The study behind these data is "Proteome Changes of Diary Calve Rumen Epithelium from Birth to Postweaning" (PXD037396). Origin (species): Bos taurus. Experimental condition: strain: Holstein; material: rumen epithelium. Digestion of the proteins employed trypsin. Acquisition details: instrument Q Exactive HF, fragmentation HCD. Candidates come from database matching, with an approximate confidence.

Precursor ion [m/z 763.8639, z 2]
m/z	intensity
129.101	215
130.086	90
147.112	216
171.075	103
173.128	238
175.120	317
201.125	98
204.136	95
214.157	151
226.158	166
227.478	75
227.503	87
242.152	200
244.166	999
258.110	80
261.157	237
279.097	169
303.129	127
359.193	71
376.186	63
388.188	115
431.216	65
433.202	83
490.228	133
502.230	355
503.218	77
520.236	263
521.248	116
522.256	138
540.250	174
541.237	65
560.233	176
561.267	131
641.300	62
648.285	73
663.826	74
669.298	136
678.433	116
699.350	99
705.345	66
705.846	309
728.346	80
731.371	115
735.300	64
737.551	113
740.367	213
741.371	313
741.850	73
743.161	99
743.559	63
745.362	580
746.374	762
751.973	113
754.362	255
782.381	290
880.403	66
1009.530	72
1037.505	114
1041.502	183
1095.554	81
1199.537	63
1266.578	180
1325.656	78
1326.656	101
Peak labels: 147.11 (y1+); 204.14 (y2+); 261.16 (y3+); 376.19 (y4+); 433.20 (y5+); 490.23 (y6+); 561.27 (y7+); 745.36 (y9+); 540.25 (b5+); 669.30 (b6+); 782.38 (b7+); 1037.51 (b10+); 1266.58 (b13+); 129.10 (y1-H2O+); 130.09 (y1-NH3+); 431.22 (b8-H2O++); 641.30 (a6+)
Possible sequences:
  GRNPDELPSAGGDGGK (99%)
Modified residues: none
Chemical formula: C61H99N21O25
Theoretical neutral mass: 1525.7121 Da
Precursor mass error: +0.8 ppm
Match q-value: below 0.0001
Precursor neutral mass: 1525.713 Da
Order not fixed by the main ion series: G1-D5, P8-S9